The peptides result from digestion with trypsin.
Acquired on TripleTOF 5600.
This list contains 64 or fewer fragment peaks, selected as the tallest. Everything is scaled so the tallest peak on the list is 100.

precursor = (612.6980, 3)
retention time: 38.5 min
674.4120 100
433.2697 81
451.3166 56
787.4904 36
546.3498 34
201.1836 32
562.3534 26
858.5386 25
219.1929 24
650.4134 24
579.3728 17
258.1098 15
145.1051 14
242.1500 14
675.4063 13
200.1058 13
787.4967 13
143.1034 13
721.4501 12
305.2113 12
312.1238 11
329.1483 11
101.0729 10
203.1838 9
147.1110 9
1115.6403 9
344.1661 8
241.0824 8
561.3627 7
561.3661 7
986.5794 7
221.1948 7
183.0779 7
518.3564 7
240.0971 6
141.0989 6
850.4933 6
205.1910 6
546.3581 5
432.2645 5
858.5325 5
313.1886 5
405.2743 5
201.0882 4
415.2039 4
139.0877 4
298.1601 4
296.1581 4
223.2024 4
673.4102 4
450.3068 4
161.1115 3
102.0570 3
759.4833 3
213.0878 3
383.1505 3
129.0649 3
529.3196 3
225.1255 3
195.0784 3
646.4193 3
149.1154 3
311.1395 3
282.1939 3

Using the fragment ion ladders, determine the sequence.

The precursor sits at m/z 612.6980 with charge 3+, so the neutral mass is 1835.072 Da.

Starting from water plus a proton (19.018), the y series reads from the C-terminus:
y1 451.3166: +432.2988 = K(+304.21)
y2 579.3728: +128.0562 = Q
y3 650.4134: +71.0406 = A
y4 721.4501: +71.0367 = A
y5 850.4933: +129.0432 = E
Last y ion to whole peptide (MH+): 985.59 = an unread stretch

b series from the N-terminal end, starting value H+ (1.007):
b1 433.2697: +432.2624 = Q with the terminal +304.21
b2 546.3581: +113.0884 = L/I
b3 674.4120: +128.0539 = Q
b4 787.4967: +113.0847 = L/I
b5 858.5325: +71.0358 = A
b7 1115.6403: +257.1078 = possibly A + W, or E + Q

From b 858.5325, y 850.4933 and the neutral mass: 128.06 = Q

(+304.21)-QLQLAQEAAQK(+304.21) is the matched peptide, and its calculated mass is 1835.073 Da. Note that the steps do not separate L from I.

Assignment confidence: 99%
Peak assignments: internal EA-H2O = 183.0779, internal EA = 201.0882, internal QE-H2O = 240.0971, internal LQ = 242.1500, internal QE = 258.1098, whole tag = 305.2113, internal QLA = 313.1886, a1 = 405.2743, b1 = 433.2697, y1 = 451.3166, a2 = 518.3564, b2 = 546.3581, y2-H2O = 561.3661, y2-NH3 = 562.3534, y2 = 579.3728, a3 = 646.4193, y3 = 650.4134, b3 = 674.4120, y4 = 721.4501, b4 = 787.4967, y5 = 850.4933, b5 = 858.5325, b7 = 1115.6403